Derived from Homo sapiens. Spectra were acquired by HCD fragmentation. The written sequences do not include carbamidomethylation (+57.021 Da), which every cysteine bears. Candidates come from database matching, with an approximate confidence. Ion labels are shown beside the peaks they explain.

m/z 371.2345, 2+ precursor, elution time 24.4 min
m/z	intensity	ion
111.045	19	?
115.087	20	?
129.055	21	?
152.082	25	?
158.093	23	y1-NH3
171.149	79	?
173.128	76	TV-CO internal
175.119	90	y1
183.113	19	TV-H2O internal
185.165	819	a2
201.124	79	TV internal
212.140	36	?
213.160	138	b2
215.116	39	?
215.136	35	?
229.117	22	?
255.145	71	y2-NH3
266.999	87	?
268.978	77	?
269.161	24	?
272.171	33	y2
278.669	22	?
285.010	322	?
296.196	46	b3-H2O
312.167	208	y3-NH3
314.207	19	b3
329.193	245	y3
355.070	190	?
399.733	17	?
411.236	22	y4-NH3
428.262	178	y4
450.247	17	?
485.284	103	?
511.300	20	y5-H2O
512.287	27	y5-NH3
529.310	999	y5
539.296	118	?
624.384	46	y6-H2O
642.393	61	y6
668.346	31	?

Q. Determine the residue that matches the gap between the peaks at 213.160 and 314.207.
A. The match is threonine (T): gap 101.047, residue mass 101.048.

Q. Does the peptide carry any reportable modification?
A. No.

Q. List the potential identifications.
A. VITVGPR
Probability correct: 99%

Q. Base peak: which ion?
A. m/z 529.310, ion y5, the last 5 residues (TVGPR), charge 1+.

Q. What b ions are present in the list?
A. b2 and b3.

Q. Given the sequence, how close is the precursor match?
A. Theory gives m/z 371.2345; the error is then 0.0 ppm.

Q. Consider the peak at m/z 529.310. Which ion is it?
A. The peak at m/z 529.310 comes from y5, that is, the last 5 residues (TVGPR), charge 1+.